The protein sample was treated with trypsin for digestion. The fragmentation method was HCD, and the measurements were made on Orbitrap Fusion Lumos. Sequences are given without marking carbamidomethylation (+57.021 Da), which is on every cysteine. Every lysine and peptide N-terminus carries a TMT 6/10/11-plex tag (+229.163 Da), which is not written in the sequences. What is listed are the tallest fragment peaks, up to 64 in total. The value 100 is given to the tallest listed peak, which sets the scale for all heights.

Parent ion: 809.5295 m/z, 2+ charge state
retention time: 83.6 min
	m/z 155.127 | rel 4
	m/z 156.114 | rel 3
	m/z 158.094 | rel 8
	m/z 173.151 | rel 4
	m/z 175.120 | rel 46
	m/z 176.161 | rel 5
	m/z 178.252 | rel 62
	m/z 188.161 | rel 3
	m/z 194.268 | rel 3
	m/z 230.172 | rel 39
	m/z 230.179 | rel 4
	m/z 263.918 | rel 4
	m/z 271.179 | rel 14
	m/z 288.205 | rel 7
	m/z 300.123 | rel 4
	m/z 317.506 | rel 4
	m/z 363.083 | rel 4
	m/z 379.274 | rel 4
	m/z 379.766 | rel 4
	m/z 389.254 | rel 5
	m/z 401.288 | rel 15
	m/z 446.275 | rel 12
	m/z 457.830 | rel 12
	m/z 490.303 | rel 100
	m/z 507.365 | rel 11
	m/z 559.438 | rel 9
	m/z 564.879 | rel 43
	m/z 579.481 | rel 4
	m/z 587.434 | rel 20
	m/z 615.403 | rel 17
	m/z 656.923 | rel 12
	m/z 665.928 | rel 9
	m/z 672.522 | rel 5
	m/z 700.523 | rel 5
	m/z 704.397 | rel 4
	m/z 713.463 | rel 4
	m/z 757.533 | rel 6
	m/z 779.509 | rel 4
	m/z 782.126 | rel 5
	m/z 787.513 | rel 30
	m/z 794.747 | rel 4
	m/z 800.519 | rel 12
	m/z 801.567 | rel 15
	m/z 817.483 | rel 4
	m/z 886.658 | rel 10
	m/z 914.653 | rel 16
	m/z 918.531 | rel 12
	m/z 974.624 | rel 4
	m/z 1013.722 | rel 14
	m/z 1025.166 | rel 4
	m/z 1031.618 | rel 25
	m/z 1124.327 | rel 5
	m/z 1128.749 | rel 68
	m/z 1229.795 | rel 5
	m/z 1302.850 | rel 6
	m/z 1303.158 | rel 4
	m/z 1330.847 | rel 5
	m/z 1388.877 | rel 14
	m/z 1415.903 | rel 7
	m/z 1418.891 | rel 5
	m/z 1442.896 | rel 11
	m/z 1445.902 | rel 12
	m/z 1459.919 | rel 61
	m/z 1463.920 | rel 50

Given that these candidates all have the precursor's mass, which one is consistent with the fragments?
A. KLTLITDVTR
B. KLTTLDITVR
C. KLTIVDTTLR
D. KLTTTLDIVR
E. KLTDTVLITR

Best fit: C

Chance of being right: 0.99
Ion assignments:
158.094	y1-NH3
175.120	y1
230.172	intact tag
271.179	y2-NH3
288.205	y2
389.254	y3
490.303	y4
507.365	b5++
559.438	a1
564.879	b6++
587.434	b1
615.403	b7++
656.923	b8-H2O++
665.928	b8++
672.522	a2
700.523	b2
704.397	y6
713.463	b9-H2O++
800.519	precursor-H2O++
801.567	b3
817.483	y7
886.658	a4
914.653	b4
918.531	y8
1013.722	b5
1031.618	y9
1128.749	b6
1229.795	b7
1302.850	a8
1330.847	b8